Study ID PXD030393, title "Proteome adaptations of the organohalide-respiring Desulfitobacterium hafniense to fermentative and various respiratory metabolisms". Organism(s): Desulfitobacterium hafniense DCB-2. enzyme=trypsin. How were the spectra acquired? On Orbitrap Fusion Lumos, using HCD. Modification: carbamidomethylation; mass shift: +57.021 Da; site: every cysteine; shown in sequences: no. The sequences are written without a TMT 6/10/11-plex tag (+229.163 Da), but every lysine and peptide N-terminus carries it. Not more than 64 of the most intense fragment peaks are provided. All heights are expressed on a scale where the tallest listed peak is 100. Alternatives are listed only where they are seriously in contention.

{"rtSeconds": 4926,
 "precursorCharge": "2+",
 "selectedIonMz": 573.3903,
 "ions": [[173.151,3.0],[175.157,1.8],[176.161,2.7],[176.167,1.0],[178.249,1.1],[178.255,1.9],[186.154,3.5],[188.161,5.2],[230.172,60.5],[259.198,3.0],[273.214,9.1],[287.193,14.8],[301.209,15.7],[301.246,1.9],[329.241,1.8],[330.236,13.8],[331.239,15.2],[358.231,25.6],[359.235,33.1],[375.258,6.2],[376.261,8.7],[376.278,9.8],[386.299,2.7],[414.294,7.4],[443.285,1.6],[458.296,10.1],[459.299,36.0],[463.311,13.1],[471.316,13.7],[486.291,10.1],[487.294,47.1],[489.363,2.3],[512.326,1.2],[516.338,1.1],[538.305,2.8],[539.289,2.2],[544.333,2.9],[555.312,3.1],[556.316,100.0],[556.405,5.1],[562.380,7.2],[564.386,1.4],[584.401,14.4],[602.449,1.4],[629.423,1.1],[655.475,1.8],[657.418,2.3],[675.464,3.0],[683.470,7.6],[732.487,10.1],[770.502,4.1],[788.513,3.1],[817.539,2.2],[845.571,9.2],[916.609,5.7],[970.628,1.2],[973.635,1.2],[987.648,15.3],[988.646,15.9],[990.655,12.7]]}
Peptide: ALGLVSK
Conf.: 99%
Could also be: nothing close
Mods: only the fixed ones | Chemical formula: C47[13C]8H98N10[15N]2O13 | Monoisotopic mass: 1144.7585 Da | Error: +6.5 ppm | Matched intensity: 36% | Source protein: AAA ATPase central domain protein (Dhaf_3309, B8G2H7) | Position in protein: 420-426 | Neutral mass: 1144.766 Da | Order not fixed by the main ion series: none
Identified fragments: 376.278 (y1) | 463.311 (y2) | 562.380 (y3) | 675.464 (y4) | 732.487 (y5) | 845.571 (y6) | 301.209 (b1) | 414.294 (b2) | 471.316 (b3) | 584.401 (b4) | 683.470 (b5) | 770.502 (b6) | 358.231 (y5-NH3 2+) | 273.214 (a1) | 386.299 (a2) | 556.405 (a4) | 655.475 (a5) | 564.386 (precursor-H2O 2+) | 230.172 (intact tag)